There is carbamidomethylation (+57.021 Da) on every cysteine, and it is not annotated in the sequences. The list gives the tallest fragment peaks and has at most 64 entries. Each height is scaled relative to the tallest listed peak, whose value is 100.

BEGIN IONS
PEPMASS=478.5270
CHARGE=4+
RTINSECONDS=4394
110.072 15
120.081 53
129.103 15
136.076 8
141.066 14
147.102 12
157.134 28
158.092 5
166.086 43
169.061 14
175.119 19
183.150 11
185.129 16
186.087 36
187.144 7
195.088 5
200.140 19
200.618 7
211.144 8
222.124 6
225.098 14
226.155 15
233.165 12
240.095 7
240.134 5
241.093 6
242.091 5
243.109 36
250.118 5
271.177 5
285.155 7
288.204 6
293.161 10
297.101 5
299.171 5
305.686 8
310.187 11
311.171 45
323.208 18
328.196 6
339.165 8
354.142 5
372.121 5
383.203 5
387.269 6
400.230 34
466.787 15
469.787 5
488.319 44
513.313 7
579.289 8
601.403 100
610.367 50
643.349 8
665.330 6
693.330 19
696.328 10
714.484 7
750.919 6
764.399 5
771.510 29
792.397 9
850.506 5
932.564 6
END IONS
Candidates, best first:
1. LANITLHSEPPKPLPAGR | fairly confident
Mods: none
Elemental formula: C86H143N25O24
Share of listed intensity explained: 25%
Bond coverage: 7 of 17
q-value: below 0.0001
Protein match: Uncharacterized protein (CHLRE_16g688650v5, A0A2K3CU52)
Organism: Chlamydomonas reinhardtii
Neutral mass: 1910.079 Da
Labelled peaks: 175.119 y(1) +R, 400.230 y(4) +PAG, 200.618 y(4)++, 610.367 y(6) +PL, 305.686 y(6)++, 932.564 y(9) +PPK, 466.787 y(9)++, 643.349 y(12)++ +HSE, 185.129 b(2) +LA, 299.171 b(3) +N, 158.092 y(1)-NH3, 383.203 y(4)-NH3, 157.134 a(2), 271.177 a(3), 323.208 int. PPK, 354.142 int. HSE, 110.072 imm. H

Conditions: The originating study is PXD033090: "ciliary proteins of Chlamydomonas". Sample: Chlamydomonas reinhardtii. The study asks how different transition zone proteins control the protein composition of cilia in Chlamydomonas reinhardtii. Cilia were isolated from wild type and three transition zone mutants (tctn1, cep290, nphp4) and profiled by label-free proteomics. Experimental condition: strain: 21gr (CC-1690, mt+); genotype: wild type; material: cilia. Proteins were digested with trypsin. Instrument: Q Exactive HF; fragmentation: HCD.